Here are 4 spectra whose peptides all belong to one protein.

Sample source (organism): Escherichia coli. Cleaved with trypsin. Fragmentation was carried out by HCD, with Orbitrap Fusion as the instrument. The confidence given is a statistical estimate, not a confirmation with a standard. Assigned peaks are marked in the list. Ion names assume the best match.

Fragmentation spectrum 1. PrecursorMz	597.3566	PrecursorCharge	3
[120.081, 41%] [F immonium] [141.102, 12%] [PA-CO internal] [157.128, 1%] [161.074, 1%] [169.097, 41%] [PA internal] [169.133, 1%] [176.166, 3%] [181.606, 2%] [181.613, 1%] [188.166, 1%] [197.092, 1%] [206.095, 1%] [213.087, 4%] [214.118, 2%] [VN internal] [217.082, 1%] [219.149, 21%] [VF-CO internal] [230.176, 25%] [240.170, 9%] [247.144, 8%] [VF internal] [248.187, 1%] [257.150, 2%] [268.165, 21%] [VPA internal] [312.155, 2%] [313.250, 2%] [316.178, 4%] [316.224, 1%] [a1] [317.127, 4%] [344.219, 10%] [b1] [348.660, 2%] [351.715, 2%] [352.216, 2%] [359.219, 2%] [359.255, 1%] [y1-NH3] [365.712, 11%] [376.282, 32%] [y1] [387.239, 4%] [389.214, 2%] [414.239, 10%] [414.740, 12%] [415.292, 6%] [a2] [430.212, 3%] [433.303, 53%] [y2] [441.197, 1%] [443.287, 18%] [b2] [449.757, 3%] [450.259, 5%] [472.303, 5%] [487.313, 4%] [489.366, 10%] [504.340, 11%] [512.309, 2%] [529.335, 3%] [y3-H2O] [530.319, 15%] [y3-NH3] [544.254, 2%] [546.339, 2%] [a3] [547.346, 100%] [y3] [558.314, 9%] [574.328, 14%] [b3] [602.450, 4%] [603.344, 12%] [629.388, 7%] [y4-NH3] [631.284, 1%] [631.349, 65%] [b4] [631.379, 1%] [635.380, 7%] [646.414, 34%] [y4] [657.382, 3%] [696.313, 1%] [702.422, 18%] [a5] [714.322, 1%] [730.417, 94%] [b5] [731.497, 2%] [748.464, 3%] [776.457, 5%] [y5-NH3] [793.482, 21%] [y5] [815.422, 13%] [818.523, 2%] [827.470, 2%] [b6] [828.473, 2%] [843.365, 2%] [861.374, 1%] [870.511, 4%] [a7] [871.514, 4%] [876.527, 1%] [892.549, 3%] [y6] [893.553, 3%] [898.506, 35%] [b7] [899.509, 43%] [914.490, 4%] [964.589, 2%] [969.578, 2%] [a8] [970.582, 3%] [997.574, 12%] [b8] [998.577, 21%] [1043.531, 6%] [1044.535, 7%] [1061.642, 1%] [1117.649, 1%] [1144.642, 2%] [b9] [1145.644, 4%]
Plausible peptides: {"[+229.1629]-NVMGVPAVFVNGK[+229.1629]": 0.99}

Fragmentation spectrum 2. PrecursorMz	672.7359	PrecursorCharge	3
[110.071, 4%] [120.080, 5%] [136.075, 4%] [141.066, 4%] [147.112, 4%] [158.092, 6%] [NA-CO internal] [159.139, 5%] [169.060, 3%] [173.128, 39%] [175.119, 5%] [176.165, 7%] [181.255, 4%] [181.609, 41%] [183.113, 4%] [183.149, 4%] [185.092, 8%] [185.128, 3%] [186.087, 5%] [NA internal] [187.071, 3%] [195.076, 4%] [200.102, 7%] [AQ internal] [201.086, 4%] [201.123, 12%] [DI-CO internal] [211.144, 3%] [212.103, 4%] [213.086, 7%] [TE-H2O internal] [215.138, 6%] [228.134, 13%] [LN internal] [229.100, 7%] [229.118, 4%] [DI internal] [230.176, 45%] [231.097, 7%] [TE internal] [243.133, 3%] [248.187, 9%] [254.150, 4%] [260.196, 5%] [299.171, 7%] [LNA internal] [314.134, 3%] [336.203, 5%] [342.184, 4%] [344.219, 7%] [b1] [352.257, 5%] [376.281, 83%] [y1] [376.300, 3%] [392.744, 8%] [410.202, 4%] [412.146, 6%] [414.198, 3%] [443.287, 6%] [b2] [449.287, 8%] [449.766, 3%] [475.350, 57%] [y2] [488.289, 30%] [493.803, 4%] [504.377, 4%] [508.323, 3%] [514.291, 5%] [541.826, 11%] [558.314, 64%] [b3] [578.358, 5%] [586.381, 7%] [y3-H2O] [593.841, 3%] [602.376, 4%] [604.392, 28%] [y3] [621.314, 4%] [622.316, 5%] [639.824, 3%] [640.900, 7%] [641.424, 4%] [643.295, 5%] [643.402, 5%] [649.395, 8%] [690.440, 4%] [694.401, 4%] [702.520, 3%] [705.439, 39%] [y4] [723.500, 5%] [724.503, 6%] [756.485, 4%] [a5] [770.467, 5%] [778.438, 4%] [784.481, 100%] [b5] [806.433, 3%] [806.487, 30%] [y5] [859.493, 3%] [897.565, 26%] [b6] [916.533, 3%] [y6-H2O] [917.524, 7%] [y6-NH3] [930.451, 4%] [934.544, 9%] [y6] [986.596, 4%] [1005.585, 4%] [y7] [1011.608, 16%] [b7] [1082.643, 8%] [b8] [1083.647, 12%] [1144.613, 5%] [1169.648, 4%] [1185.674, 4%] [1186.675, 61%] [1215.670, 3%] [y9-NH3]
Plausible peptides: {"[+229.1629]-NVDIILNAQTTEVK[+229.1629]": 0.99}

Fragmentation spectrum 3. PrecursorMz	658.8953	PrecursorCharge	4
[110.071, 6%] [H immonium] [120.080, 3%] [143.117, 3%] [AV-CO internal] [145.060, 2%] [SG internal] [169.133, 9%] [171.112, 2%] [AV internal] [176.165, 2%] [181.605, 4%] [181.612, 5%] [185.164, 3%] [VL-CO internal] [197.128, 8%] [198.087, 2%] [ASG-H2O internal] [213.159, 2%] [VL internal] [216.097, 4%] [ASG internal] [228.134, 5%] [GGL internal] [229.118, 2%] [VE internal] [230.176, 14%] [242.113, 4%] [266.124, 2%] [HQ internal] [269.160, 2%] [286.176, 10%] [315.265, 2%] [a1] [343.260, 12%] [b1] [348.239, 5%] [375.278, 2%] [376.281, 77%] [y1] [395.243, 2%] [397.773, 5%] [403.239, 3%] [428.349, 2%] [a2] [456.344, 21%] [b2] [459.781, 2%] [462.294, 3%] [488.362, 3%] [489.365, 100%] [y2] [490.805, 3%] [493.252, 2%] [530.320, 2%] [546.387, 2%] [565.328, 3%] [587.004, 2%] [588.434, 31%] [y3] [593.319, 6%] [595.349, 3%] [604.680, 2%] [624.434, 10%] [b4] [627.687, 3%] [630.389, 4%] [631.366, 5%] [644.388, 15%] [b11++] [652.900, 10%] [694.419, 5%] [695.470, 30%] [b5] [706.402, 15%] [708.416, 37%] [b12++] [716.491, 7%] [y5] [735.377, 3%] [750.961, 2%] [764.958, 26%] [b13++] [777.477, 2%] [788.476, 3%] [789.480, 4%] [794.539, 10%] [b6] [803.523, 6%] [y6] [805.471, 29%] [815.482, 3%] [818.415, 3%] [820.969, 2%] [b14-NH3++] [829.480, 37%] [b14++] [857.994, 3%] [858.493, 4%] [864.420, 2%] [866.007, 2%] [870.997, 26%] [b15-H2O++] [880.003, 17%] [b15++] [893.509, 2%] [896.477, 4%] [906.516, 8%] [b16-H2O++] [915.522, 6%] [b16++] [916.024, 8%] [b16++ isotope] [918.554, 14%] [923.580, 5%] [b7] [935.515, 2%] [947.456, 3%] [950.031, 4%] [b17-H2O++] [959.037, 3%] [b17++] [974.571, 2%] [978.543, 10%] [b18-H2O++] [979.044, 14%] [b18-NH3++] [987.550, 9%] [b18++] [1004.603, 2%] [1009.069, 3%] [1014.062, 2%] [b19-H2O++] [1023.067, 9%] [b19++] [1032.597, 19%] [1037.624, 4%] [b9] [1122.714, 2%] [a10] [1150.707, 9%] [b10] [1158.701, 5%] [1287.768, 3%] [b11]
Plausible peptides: {"[+229.1629]-LIPAAVEGGLHQIETASGAVLK[+229.1629]": 0.99}

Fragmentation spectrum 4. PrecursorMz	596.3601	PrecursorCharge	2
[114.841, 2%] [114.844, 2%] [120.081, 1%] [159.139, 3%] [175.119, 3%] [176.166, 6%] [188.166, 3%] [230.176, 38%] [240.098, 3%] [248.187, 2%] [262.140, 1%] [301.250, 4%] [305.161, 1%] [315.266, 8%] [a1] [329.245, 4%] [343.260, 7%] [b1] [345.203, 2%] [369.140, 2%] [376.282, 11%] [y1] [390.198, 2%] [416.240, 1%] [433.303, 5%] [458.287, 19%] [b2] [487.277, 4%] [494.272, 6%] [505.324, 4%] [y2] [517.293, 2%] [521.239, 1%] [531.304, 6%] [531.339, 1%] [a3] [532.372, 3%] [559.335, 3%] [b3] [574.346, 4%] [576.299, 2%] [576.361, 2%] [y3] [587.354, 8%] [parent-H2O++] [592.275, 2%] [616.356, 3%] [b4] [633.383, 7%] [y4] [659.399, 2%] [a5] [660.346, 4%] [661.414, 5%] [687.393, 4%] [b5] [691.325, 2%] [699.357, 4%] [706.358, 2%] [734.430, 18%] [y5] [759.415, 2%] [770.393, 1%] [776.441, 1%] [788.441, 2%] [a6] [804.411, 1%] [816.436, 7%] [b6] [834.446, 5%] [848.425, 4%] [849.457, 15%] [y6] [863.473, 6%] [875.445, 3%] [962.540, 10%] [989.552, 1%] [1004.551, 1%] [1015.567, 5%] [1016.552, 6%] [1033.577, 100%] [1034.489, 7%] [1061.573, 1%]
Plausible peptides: {"[+229.1629]-IDTGAEK[+229.1629]": 0.99}

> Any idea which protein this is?
Alkyl hydroperoxide reductase subunit F (ahpF, P35340).

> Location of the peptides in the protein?
NVMGVPAVFVNGK (167-179), IDTGAEK (195-201), LIPAAVEGGLHQIETASGAVLK (293-314), NVDIILNAQTTEVK (405-418).

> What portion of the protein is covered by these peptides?
56 out of 521 residues (11%).